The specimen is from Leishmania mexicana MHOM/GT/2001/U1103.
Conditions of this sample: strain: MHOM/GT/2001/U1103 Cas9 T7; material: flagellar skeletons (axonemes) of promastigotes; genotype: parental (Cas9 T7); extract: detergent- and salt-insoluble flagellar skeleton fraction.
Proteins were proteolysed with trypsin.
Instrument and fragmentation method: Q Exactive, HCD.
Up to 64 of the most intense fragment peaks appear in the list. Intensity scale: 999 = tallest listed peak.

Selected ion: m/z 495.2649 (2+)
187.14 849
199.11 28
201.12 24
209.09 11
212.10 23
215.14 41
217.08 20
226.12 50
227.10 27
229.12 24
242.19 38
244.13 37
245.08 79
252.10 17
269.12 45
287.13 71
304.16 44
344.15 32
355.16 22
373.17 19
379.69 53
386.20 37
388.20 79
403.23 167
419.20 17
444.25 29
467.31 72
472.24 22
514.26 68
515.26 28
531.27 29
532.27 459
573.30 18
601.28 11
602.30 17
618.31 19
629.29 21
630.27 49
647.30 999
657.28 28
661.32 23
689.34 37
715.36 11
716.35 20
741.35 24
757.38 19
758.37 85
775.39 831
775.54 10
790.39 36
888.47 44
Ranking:
1) TLKDEVER	0.99
Elemental formula: C41H72N12O16; Precursor error: -3.7 ppm; Bond coverage: 6 of 7; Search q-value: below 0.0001; Protein match: Paraflagellar rod component par4 (LMXM_05_0040, E9AKA8); Location: 561-568; Species: Leishmania mexicana; Observed mass: 988.515 Da; Order taken from the database: E7-R8
Ions assigned: {"a2": 187.14, "int EV-CO": 201.12, "b2": 215.14, "int DE-CO": 217.08, "int EV": 229.12, "int LK": 242.19, "int KD": 244.13, "int DE": 245.08, "y2-NH3": 287.13, "y2": 304.16, "int DEV": 344.15, "int KDE-H2O": 355.16, "int KDE": 373.17, "y6-NH3++": 379.69, "y3-NH3": 386.20, "y6++": 388.20, "y3": 403.23, "int KDEV": 472.24, "y4-H2O": 514.26, "y4": 532.27, "y5-H2O": 629.29, "y5-NH3": 630.27, "y5": 647.30, "y6-H2O": 757.38, "y6-NH3": 758.37, "y6": 775.39, "y7": 888.47}